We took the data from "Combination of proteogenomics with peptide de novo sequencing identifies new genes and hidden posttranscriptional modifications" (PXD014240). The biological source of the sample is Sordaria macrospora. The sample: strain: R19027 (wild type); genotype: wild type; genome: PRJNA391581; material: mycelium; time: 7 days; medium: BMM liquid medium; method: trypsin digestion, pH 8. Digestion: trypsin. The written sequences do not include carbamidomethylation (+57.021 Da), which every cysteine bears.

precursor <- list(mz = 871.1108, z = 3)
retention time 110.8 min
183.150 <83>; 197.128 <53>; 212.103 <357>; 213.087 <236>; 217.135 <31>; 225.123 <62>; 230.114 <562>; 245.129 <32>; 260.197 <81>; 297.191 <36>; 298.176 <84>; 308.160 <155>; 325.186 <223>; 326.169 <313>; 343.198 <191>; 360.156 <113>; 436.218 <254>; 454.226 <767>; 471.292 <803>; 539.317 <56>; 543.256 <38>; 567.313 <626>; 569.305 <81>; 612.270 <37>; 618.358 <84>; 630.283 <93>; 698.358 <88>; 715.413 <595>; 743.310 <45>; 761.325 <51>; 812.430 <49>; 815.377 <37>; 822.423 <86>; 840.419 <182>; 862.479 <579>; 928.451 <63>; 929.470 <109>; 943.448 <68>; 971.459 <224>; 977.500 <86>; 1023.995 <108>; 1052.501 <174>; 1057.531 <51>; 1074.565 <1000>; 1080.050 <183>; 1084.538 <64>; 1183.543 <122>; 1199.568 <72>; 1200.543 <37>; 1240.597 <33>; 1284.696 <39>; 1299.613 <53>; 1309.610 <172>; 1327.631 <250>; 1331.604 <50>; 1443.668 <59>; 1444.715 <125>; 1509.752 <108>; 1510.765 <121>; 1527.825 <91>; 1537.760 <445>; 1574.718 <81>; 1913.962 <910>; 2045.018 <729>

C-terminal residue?
Lysine, K.

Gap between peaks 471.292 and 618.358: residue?
Here the gap is 147.066, a match for phenylalanine (F) with its residue mass of 147.068.

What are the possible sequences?
1) [Gln->pyro-Glu]-QITQLMGDVDRSPLPDFPFPNIK (prob. 0.99)

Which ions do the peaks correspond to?
197.128 is a2; 212.103 is int(PN); 213.087 is int(PD); 217.135 is int(LM-CO); 225.123 is b2; 230.114 is int(TQ); 245.129 is int(LM); 260.197 is y2; 298.176 is a3; 308.160 is b3-H2O; 325.186 is int(PNI); 326.169 is b3; 343.198 is int(ITQ); 360.156 is int(PDF); 436.218 is b4-H2O; 454.226 is b4; 471.292 is y4; 539.317 is a5; 567.313 is b5; 569.305 is int(PFPNI); 618.358 is y5; 698.358 is b6; 715.413 is y6; 862.479 is y7; 977.500 is y8; 1057.531 is y9-NH3; 1074.565 is y9; 1240.597 is b11; 1284.696 is y11; 1309.610 is b12-H2O; 1327.631 is b12; 1527.825 is y13; 1537.760 is b14; 1913.962 is y17; 2045.018 is y18

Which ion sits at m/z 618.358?
You are looking at y5 at m/z 618.358, which corresponds to the last 5 residues (FPNIK), charge 1+.

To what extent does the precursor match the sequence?
The theoretical value, m/z 871.1123, yields a relative error of -1.8 ppm.